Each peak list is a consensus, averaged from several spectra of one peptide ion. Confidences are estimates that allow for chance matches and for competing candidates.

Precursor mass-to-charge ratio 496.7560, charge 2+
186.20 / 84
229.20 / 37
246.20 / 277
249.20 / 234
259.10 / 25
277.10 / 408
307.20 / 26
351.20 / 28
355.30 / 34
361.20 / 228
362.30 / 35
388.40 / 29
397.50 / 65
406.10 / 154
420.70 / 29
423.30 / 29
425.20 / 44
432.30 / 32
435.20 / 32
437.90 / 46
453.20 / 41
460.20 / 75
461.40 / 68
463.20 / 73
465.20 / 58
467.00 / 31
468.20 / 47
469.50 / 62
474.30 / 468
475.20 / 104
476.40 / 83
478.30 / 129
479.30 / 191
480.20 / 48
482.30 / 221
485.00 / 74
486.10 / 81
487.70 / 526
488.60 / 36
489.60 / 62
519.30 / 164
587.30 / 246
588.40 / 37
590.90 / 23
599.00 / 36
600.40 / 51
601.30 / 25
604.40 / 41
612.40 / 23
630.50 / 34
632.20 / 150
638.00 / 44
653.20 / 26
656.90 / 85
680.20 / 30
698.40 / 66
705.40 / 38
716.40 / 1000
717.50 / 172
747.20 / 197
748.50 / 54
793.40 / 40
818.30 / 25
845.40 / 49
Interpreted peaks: 246.20 y2 | 249.20 a2 | 259.10 b2-H2O | 277.10 b2 | 361.20 y3 | 362.30 y3 isotope | 406.10 b3 | 474.30 y4 | 475.20 y4 isotope | 487.70 parent-H2O++ | 519.30 b4 | 587.30 y5 | 588.40 y5 isotope | 632.20 b5 | 698.40 y6-H2O | 716.40 y6 | 717.50 y6 isotope | 818.30 b7 | 845.40 y7
First choice: FEELLDAR [very strong]
Modifications: none
Elemental formula: C44H69N11O15
Monoisotopic mass: 991.4975 Da
Explained intensity: 62%
Backbone bonds with an ion: 7 of 7
Protein: Nucleoporin nup184 (nup184, Q9P7M8)
Residues whose order the peaks leave open: none

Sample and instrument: The sample was taken from Schizosaccharomyces pombe. Fragmentation method: CID. Fragment m/z values are accurate only to about 0.5.